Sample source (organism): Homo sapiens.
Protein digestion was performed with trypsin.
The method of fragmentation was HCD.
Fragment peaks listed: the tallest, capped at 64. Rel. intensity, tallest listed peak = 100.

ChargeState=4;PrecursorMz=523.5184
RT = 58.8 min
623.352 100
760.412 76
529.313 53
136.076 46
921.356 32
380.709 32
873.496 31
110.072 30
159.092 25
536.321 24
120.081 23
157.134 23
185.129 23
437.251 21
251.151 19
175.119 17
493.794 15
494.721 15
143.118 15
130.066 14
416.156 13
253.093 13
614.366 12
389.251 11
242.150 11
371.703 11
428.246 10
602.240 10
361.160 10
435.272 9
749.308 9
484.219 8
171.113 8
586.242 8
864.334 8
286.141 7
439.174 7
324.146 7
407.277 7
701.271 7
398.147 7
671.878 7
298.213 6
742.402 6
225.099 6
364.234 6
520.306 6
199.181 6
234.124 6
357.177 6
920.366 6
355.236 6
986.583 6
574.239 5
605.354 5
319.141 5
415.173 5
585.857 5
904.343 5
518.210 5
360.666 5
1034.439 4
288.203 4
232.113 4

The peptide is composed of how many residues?
Length: 17 residues.

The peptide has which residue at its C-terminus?
Residue: arginine (R).

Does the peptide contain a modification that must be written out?
Yes. On the peptide: deamidation on N2.

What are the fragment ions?
110.072 immonium H | 120.081 immonium F | 136.076 immonium Y | 143.118 internal-GL-28 | 157.134 internal-LA-28 | 159.092 immonium W | 171.113 internal-GL | 175.119 y1 | 185.129 internal-LA | 225.099 internal-HS | 242.150 internal-GLA | 251.151 internal-LH | 253.093 internal-N(deam)H | 286.141 internal-DGL | 288.203 y2 | 298.213 internal-LAL | 324.146 internal-HW | 355.236 internal-GLAL | 357.177 internal-DGLA | 364.234 internal-LLH | 371.703 y6-18^2+ | 380.709 y6^2+ | 389.251 y3 | 398.147 b3-18 | 416.156 b3 | 428.246 y7-18^2+ | 435.272 internal-ALLH | 437.251 y7^2+ | 439.174 internal-N(deam)HW | 493.794 y8^2+ | 520.306 y9-18^2+ | 529.313 y9^2+ | 536.321 y4 | 574.239 a4 | 585.857 y10^2+ | 586.242 internal-N(deam)HWF | 602.240 b4 | 605.354 y11-18^2+ | 614.366 y11^2+ | 623.352 y5 | 671.878 y12^2+ | 742.402 y6-18 | 749.308 b5 | 760.412 y6 | 864.334 b6 | 873.496 y7 | 921.356 b7 | 986.583 y8 | 1034.439 b8

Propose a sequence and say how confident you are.
YN(deam)HWFDGLALLHSFTIR
Probability correct: 99%
Other possibilities: none

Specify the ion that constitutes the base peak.
m/z 623.352: y5, the last 5 residues (SFTIR), charge 1+.

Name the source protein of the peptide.
Beta,beta-carotene 15,15'-dioxygenase (BCO1, Q9HAY6), residues 47 to 63.

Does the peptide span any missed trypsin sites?
Missed cleavages: none.

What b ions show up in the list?
b3, b4, b5, b6, b7 and b8.